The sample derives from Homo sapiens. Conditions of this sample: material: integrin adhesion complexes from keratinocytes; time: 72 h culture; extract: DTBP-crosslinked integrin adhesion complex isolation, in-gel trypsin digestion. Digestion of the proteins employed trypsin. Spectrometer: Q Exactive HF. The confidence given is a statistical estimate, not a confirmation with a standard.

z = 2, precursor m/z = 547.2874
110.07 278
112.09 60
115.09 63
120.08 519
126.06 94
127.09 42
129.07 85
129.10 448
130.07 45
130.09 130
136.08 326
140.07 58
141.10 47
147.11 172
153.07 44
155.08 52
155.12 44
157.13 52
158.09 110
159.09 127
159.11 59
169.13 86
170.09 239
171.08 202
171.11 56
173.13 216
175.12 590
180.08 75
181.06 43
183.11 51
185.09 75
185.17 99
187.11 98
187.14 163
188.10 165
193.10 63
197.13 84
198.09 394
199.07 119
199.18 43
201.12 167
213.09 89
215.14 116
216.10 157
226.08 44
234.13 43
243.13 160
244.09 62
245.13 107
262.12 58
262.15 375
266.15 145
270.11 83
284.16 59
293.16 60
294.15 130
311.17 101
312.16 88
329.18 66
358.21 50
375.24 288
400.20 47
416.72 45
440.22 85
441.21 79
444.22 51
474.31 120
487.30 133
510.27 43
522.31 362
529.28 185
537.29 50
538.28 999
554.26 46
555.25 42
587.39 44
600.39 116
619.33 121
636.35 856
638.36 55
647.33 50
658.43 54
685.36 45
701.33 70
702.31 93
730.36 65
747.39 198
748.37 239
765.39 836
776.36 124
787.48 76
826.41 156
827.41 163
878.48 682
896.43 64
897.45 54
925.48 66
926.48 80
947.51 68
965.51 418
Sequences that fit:
1. QSLENFLSR | 99%
Elemental formula: C47H76N14O16
Calculated mass: 1092.5564 Da
Precursor error: +3.5 ppm
Intensity explained: 60%
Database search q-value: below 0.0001
From protein: Coiled-coil domain-containing protein 80 (CCDC80, Q76M96)
Residues: 766-774
Taxon: Homo sapiens
Peak annotations: 112.09 (R-NH3 immonium) | 120.08 (F immonium) | 158.09 (y1-NH3) | 173.13 (internal SL-CO) | 175.12 (y1) | 183.11 (internal SL-H2O) | 188.10 (a2) | 198.09 (b2-H2O) | 199.07 (b2-NH3) | 201.12 (internal SL) | 215.14 (internal LE-CO) | 216.10 (b2) | 226.08 (internal EN-H2O) | 234.13 (internal NF-CO) | 243.13 (internal LE) | 244.09 (internal EN) | 245.13 (y2-NH3) | 262.12 (internal NF) | 262.15 (y2) | 311.17 (b3-H2O) | 312.16 (b3-NH3) | 329.18 (b3) | 358.21 (y3-NH3) | 375.24 (y3) | 440.22 (b4-H2O) | 522.31 (y4) | 538.28 (precursor-H2O++) | 554.26 (b5-H2O) | 619.33 (y5-NH3) | 636.35 (y5) | 701.33 (b6-H2O) | 702.31 (b6-NH3) | 747.39 (y6-H2O) | 748.37 (y6-NH3) | 765.39 (y6) | 878.48 (y7) | 965.51 (y8)